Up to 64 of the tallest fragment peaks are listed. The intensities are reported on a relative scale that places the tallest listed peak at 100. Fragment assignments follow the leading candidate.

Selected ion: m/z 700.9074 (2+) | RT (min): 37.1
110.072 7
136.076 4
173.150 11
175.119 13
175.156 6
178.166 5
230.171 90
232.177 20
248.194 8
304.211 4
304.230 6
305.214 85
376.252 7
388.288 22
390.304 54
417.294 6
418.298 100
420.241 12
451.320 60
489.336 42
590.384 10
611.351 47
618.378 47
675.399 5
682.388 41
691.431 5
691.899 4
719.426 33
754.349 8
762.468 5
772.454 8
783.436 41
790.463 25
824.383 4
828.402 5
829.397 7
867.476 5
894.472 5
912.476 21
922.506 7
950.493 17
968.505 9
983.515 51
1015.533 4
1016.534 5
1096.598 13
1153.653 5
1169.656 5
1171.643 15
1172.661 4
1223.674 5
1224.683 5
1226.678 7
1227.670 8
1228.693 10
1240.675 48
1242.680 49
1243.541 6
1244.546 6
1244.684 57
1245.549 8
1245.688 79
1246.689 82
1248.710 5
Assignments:
451.320	y1 +K(tmtpro)
611.351	y2 +C(cam)
682.388	y3 +A
783.436	y4 +T
912.476	y5 +E
983.515	y6 +A
418.298	b1 +(tmtpro)-I
489.336	b2 +A
618.378	b3 +E
719.426	b4 +T
790.463	b5 +A
950.493	b6 +C(cam)
894.472	y5-H2O
772.454	b5-H2O
390.304	a1
590.384	a3
691.431	a4
762.468	a5
691.899	prec-H2O 2+
305.214	whole tag
Proposed sequence: (tmtpro)-IAETAC(cam)K(tmtpro) [99%]
Chemical formula: C48[13C]14H107N11[15N]4O18S
Theoretical neutral mass: 1399.7990 Da
Explained intensity: 50%
Precursor neutral mass: 1399.800 Da

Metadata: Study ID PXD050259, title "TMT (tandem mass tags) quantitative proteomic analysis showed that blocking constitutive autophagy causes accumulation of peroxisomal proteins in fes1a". Origin (species): Arabidopsis thaliana. Protease for the digest: trypsin. Acquired on Q Exactive HF with HCD.